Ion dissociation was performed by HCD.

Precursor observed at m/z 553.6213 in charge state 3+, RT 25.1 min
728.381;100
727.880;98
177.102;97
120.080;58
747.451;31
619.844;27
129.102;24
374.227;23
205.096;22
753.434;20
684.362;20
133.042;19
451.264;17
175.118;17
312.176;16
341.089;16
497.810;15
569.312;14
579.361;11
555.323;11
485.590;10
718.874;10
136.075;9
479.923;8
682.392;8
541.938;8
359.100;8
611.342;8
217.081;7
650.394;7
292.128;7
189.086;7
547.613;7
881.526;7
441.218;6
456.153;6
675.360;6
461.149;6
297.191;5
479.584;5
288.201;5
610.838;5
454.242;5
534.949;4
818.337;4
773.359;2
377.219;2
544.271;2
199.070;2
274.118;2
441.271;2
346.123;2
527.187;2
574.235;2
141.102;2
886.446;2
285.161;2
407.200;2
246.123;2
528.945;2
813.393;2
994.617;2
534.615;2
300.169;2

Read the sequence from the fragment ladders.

The precursor appears at m/z 553.6213 with charge 3+; its neutral mass is 1657.842 Da.

With water plus a proton (19.018) as the starting point, the y ladder from the C-terminus reads:
y1 175.118: +156.100 = R
y2 312.176: +137.058 = H
y3 441.218: +129.042 = E
y4 569.312: +128.094 = K
y5 682.392: +113.080 = L/I
y6 753.434: +71.042 = A
y7 881.526: +128.092 = K
y8 994.617: +113.091 = L/I
Delta mass, final y ion to intact peptide (MH+): 664.23 = a gap that this step does not resolve

b ions, from the N-terminus, starting at a proton (1.007):
b2 205.096: +204.089 = a gap that could be F + G
b3 292.128: +87.032 = S

Between the cleavages of b 292.128 and y 994.617, by the precursor mass: 373.11 = a gap that this step does not resolve

Reading, N- to C-terminus: (204.089 Da)S(373.11 Da)LKALKEHR (unresolved stretches are given as masses). L stands for leucine or isoleucine, which have the same mass.

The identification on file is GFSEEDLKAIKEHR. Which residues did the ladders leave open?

Gap 204.089 -> GF (204.090)
Gap 373.11 -> EED (373.112)
Its calculated mass is 1657.842 Da, and the precursor gives 1657.842.

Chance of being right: 0.99
Ions assigned: 728.38 is y12^2+i, 727.88 is y12^2, 177.10 is a2, 120.08 is imm F, 619.84 is y10^2, 205.10 is b2, 753.43 is y6, 684.36 is y11^2, 175.12 is y1, 312.18 is y2, 497.81 is y8^2, 569.31 is y4, 555.32 is y9^2, 485.59 is y12^3, 718.87 is y12-H2O^2, 682.39 is y5, 611.34 is y10-H2O^2+i, 217.08 is int(SE), 292.13 is b3, 189.09 is int(SE-CO), 547.61 is parent-H2O^3, 881.53 is y7, 441.22 is y3, 675.36 is y11-H2O^2, 461.15 is int(SEED), 610.84 is y10-H2O^2, 377.22 is y6^2, 199.07 is int(SE-H2O), 274.12 is b3-H2O, 441.27 is y7^2, 346.12 is int(SEE), 285.16 is y4^2, 994.62 is y8, 534.62 is y13^3